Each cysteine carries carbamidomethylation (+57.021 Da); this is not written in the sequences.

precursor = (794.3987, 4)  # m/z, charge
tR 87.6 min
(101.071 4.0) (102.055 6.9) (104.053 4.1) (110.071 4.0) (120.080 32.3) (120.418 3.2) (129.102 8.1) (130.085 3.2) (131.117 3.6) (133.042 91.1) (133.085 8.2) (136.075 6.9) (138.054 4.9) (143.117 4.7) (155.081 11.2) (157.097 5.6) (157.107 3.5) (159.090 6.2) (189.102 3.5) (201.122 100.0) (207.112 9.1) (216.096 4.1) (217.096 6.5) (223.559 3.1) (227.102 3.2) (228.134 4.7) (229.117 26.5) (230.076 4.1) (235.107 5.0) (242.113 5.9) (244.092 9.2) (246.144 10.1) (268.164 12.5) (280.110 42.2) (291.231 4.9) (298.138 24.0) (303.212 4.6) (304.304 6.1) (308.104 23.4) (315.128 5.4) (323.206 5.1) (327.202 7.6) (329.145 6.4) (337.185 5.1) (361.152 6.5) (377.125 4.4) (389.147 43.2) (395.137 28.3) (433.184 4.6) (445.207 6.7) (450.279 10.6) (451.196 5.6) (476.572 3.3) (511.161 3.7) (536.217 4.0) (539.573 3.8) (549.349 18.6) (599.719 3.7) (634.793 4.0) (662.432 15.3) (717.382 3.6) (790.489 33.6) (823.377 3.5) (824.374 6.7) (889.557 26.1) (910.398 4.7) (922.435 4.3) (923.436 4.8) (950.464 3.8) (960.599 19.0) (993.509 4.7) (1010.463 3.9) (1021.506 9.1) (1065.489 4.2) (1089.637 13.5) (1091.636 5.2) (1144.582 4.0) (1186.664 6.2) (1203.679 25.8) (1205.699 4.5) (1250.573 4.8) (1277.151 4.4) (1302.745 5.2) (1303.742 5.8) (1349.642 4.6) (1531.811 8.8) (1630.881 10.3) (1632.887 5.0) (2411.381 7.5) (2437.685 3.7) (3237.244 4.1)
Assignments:
101.071 → imm(Q)
102.055 → imm(E)
104.053 → imm(M)
110.071 → imm(H)
120.080 → imm(F)
129.102 → y1-H2O
130.085 → y1-NH3
133.042 → imm(C(cam))
155.081 → int PG
201.122 → a2
207.112 → int FS-CO
216.096 → int NE-CO
217.096 → int FS-H2O
228.134 → int VQ
229.117 → b2
230.076 → int ND
235.107 → int FS
242.113 → int SPG
244.092 → int NE
268.164 → int PGL
280.110 → int CF-CO
303.212 → y2
308.104 → int CF
315.128 → int NEA
323.206 → y5-NH3^2
329.145 → int VND
361.152 → a3
377.125 → int CFS-H2O
389.147 → b3
395.137 → int CFS
445.207 → int LMEA
450.279 → y3
536.217 → b4
549.349 → y4
662.432 → y5
790.489 → y6
889.557 → y7
960.599 → y8
1089.637 → y9
1203.679 → y10
1302.745 → y11
1303.742 → y11 13C
1531.811 → y13
1630.881 → y14
Assignment: DLCFSPGLMEASHVVNDVNEAVQLVFRK, 99%
Formula: C139H220N38O43S2
Calculated mass: 3173.5638 Da
Matched intensity: 74%
Bonds covered: 15 of 27
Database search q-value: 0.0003
Precursor neutral mass: 3173.566 Da
Residues whose order the peaks leave open: D1-L2, S5-V14, N16-D17, R27-K28

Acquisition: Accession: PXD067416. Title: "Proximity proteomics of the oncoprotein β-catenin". Source species: Homo sapiens. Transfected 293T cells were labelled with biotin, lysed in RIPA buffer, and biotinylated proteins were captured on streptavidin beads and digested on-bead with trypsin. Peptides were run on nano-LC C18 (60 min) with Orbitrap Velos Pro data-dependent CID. Experimental condition: strain: HEK293T; material: cells, streptavidin pull-down of biotinylated proteins; treatment: biotin; dose: 500 µM biotin; time: 3 h biotin labelling; medium: DMEM with 10% fetal bovine serum. Proteolytic enzyme: trypsin. Data were collected with HCD fragmentation on LTQ Orbitrap Velos.